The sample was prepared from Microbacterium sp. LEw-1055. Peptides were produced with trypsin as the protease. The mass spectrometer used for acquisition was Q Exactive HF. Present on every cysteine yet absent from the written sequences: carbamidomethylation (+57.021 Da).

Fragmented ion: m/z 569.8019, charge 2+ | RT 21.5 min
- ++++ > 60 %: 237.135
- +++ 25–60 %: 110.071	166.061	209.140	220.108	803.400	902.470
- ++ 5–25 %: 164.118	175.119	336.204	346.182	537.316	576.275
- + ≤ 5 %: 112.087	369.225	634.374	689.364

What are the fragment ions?
175.119 is y1 | 346.182 is y3 | 576.275 is y5 | 689.364 is y6 | 803.400 is y7 | 902.470 is y8 | 237.135 is b2 | 336.204 is b3 | 209.140 is a2 | 110.071 is immonium H | 112.087 is immonium R-NH3

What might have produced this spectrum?
VHVNITEGNR (high, 99%)

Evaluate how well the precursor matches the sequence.
Compared with the calculated m/z (569.8018), the error amounts to +0.2 ppm.

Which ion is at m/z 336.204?
The annotation at m/z 336.204 is b3, which stands for the first 3 residues (VHV), charge 1+.

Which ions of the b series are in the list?
b2 and b3.

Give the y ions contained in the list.
y1, y3, y5, y6, y7 and y8.